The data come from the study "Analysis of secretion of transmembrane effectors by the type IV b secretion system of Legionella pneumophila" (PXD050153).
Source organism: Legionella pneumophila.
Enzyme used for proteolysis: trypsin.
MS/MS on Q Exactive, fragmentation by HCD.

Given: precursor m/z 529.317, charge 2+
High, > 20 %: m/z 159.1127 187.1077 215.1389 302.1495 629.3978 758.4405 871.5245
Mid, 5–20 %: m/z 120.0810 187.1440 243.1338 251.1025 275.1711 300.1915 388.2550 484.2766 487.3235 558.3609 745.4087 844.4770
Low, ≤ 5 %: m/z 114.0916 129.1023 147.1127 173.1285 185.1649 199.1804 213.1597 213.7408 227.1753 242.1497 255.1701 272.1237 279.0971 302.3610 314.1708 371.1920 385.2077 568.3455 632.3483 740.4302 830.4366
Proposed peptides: {"SVLEAAVIGAK": "tentative, 60%", "SVIEAAVIGAK": "speculative, 35%"}
Annotated peaks for the leading candidate: 147.1127 [y1], 275.1711 [y3], 388.2550 [y4], 487.3235 [y5], 558.3609 [y6], 629.3978 [y7], 758.4405 [y8], 871.5245 [y9], 187.1077 [b2], 300.1915 [b3], 129.1023 [y1-H2O], 740.4302 [y8-H2O], 159.1127 [a2], 185.1649 [int(VL-CO)], 213.1597 [int(VL)], 215.1389 [int(LE-CO)], 242.1497 [int(AAV)], 243.1338 [int(LE)], 272.1237 [int(EAA)], 314.1708 [int(LEA)], 371.1920 [int(EAAV)], 385.2077 [int(LEAA)]